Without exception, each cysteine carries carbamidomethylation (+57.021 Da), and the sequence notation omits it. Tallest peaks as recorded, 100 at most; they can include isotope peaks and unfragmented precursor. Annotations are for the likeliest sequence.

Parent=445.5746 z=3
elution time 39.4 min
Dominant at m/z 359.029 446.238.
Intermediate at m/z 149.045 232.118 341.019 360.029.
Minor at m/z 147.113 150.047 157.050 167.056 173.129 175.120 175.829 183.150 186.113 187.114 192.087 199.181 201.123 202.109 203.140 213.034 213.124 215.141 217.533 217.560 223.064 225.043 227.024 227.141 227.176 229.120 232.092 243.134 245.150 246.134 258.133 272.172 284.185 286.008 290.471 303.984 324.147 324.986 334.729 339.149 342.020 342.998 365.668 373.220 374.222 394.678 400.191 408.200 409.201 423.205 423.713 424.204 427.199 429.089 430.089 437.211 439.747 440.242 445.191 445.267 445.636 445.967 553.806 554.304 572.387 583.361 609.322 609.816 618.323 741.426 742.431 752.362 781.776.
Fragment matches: 175.12 -> y1; 201.12 -> a2; 229.12 -> b2; 373.22 -> y3; 374.22 -> y3 13C; 439.75 -> y8(2+); 553.81 -> y10(2+); 554.30 -> y10(2+) 13C; 583.36 -> y5; 609.32 -> y11-H2O(2+); 609.82 -> y11-NH3(2+); 618.32 -> y11(2+); 741.43 -> y7; 742.43 -> y7 13C; 752.36 -> b7
Best hit: VELDHGTPLPTR [probable, 90%]
Mods: none; Elemental formula: C58H95N17O19; Theoretical neutral mass: 1333.6990 Da; Intensity explained: 7%; Backbone bonds with an ion: 7 of 11; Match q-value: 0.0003; Protein: Neuroligin-2b isoform X1 (nlgn2b, A0AC58GIJ8); Measured neutral mass: 1333.702 Da; Order not fixed by the main ion series: L3-D4, G6-T7, P8-L9, P10-T11

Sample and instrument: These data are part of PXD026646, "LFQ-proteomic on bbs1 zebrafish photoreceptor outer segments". In terms of species, the sample is from Danio rerio. The sample: material: photoreceptor outer segments (retina); genotype: bbs1 knockout; time: adult, 5 months; extract: sucrose gradient enriched outer segments. Enzymatic digestion was performed using trypsin. Fragmentation: HCD; instrument: Q Exactive HF.